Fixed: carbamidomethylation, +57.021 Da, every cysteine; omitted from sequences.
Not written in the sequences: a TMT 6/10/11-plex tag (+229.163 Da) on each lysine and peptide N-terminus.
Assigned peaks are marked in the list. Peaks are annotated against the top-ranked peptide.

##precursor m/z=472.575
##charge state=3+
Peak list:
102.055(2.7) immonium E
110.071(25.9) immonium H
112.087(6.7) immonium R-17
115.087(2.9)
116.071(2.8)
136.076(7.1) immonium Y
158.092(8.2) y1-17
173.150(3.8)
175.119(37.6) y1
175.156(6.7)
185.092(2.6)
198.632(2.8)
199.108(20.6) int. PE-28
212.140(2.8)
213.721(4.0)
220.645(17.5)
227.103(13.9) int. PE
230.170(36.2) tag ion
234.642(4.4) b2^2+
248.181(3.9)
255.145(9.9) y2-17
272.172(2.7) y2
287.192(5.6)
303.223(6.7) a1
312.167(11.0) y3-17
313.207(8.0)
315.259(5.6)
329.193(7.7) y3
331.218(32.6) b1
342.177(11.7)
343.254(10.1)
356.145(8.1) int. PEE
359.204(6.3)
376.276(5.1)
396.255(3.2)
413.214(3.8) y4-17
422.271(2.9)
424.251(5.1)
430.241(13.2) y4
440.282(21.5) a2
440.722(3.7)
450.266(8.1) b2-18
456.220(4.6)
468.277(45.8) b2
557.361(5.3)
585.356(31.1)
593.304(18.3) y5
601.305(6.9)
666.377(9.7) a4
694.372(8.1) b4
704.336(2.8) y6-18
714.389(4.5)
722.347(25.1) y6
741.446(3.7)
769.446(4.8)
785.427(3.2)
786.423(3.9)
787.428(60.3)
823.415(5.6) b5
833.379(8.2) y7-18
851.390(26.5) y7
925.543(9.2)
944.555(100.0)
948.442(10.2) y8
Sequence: THPEEYTGPR, probability 0.99
Modifications: only the fixed ones; Theoretical neutral mass: 1414.7044 Da; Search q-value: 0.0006; Species: Homo sapiens; Residues the ladder does not order: none

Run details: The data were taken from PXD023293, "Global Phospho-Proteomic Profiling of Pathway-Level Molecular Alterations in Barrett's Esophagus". Sample from Homo sapiens. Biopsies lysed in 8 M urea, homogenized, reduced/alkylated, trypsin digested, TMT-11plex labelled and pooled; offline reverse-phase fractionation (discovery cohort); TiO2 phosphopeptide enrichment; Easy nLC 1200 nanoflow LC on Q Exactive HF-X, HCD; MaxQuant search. Conditions of this sample: material: esophageal biopsy; multiplexed: Barrett's esophagus, paired adjacent normal and non-Barrett's control biopsies. Proteins were subjected to digestion with trypsin. Instrument used: Q Exactive HF-X. Where isotope peaks gave a fragment's charge, it was converted to its singly charged m/z.